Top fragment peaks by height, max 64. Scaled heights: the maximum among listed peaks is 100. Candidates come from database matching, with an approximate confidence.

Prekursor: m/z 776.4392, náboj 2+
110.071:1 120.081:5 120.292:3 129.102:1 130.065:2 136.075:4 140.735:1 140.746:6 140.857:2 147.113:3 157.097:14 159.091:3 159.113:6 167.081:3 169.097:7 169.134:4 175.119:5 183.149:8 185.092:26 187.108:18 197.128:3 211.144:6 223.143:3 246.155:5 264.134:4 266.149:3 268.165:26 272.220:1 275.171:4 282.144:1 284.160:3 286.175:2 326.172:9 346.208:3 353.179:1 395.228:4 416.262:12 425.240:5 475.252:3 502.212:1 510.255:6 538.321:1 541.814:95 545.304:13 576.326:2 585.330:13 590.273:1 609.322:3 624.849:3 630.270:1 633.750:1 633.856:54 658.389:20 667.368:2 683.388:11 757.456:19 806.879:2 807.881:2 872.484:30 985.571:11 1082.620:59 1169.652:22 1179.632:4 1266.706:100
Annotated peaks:
157.10 internal-PS-CO
159.11 a2
167.08 internal-PS-H2O
169.10 b2-H2O
169.13 internal-VP-CO
175.12 y1
183.15 internal-PL-CO
185.09 internal-PS
187.11 b2
197.13 internal-VP
211.14 internal-PL
246.16 y2
264.13 internal-PSP-H2O
266.15 internal-SVP-H2O
268.17 b3-H2O
282.14 internal-PSP
284.16 internal-SVP
286.18 b3
326.17 internal-PLD
395.23 internal-PSPL
416.26 y4
425.24 internal-PLDV
510.26 internal-PSPLD
538.32 internal-PLDVL
541.81 y10++
545.30 y5
576.33 y11-H2O++
585.33 y11++
609.32 internal-PSPLDV
624.85 y12-H2O++
633.86 y12++
658.39 y6
667.37 internal-PLDVLE
683.39 y13++
757.46 y7
872.48 y8
985.57 y9
1082.62 y10
1169.65 y11
1266.71 y12
Interpretation: VSVPSPLDVLEGIAR
Match confidence: 99%
Bonds covered: 12 of 14
From protein: Methyltransferase type 11 (Pden_3814, A1B8N6)
Location: 230-244
Neutral mass: 1550.864 Da
Residues the ladder does not order: V1-S2, G12-I13

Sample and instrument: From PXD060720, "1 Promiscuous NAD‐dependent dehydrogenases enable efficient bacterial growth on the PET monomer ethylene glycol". Source organism: Paracoccus denitrificans SD1. Conditions of this sample: material: cells. Proteolysis was carried out with trypsin. Recorded with HCD fragmentation (instrument: Orbitrap Exploris 480).